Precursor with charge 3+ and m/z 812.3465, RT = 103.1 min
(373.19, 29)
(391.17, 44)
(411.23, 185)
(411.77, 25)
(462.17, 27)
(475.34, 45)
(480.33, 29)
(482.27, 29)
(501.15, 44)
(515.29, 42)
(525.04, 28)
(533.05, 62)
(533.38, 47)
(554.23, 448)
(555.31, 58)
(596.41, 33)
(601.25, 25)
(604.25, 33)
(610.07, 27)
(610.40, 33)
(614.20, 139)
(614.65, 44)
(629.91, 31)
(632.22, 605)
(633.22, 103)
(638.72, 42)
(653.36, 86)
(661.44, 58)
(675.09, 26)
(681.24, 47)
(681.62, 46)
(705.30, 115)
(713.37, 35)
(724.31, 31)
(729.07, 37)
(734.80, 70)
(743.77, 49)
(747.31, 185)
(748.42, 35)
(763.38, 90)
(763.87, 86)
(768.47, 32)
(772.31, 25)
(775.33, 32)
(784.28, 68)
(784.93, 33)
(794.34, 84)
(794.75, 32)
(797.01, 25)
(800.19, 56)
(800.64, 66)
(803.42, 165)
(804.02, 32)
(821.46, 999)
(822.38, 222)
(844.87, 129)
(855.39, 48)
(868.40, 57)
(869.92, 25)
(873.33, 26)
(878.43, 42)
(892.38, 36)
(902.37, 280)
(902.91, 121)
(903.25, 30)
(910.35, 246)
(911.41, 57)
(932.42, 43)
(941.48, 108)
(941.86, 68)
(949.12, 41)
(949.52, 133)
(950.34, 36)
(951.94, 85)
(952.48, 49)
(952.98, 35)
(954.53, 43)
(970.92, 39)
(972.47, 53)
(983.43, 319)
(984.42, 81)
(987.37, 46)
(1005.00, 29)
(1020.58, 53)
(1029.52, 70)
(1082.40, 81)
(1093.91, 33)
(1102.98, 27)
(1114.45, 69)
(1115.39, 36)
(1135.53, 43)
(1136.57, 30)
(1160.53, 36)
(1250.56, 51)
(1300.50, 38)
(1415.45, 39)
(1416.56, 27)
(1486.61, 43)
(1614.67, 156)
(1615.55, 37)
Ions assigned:
y3: 391.17
y4: 554.23
y5: 653.36
y6: 724.31
y7: 821.46
y7^2: 411.23
y8: 949.52
y9: 1020.58
y10: 1135.53
y11^2: 661.44
y13^2: 763.38
y14^2: 844.87
y15^2: 902.37
y16^2: 951.94
b5: 462.17
b7: 632.22
b8: 747.31
b9: 910.35
b11: 1114.45
b12: 1300.50
b14: 1486.61
b15: 1614.67
b18^2: 941.48
y3-H2O: 373.19
y7-H2O: 803.42
b7-H2O: 614.20
y4+i: 555.31
b7+i: 633.22
b8+i: 748.42
y7+i: 822.38
b9+i: 911.41
y8+i: 950.34
b11+i: 1115.39
y10+i: 1136.57
b15+i: 1615.55
First choice: GDSSDAVDYGFWDAQPAVYEDK - near certain, 99%
Modifications: none; Molecular formula: C108H147N25O40; Mass error: -2.5 ppm; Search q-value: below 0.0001; From protein: Pyruvate phosphate dikinase AMP/ATP-binding domain-containing protein (AB1Y20_016563, A0AB34IA73); Residues: 1040-1061

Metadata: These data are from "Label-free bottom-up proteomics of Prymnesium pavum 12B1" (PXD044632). Organism(s): Prymnesium parvum. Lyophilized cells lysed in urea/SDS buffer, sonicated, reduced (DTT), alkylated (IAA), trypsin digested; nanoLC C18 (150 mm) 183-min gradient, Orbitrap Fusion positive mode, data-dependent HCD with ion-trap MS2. Sample details: strain: 12B1; material: lyophilized cell pellet; extract: tryptic peptides (urea/SDS lysate). The digesting enzyme was trypsin. Note that the data were acquired on Orbitrap Fusion with CID fragmentation. Fragment m/z values are accurate only to about 0.5.